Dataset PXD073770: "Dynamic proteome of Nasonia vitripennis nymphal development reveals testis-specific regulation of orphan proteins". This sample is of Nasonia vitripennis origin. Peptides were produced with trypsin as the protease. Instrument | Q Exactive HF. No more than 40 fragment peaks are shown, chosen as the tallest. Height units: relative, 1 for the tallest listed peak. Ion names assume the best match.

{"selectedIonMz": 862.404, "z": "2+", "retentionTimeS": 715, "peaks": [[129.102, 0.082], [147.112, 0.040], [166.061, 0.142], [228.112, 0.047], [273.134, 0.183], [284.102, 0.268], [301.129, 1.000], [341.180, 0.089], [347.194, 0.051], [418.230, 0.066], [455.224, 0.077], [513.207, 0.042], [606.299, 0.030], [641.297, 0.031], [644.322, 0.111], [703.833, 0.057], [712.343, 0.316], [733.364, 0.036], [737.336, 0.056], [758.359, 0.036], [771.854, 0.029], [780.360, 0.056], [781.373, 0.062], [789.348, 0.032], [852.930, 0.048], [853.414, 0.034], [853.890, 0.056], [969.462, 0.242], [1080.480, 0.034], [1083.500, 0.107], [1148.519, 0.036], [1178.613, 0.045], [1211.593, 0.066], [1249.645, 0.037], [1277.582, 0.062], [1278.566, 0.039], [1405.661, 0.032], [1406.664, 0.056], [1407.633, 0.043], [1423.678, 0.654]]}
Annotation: 147.112 [y1 +K] | 347.194 [y3 +AE] | 418.230 [y4 +A] | 644.322 [y6 +PE] | 758.359 [y7 +N] | 969.462 [y9 +PN] | 1083.500 [y10 +N] | 1211.593 [y11 +K] | 606.299 [y11^2+] | 1423.678 [y13 +PD] | 712.343 [y13^2+] | 301.129 [b2 +YH] | 513.207 [b4 +PD] | 641.297 [b5 +K] | 1080.480 [b9] | 789.348 [b14^2+] | 129.102 [y1-H2O] | 1405.661 [y13-H2O] | 1406.664 [y13-NH3] | 703.833 [y13-NH3^2+] | 771.854 [y14-H2O^2+] | 737.336 [b6-H2O] | 273.134 [a2] | 853.890 [precursor-NH3^2+] | 341.180 [int. PDK] | 455.224 [int. PDKN]
Best match: YHPDKNPNNPEAAEK, probability 99%
Calculated monoisotopic mass: 1722.7962 Da
Bond coverage: 9 of 14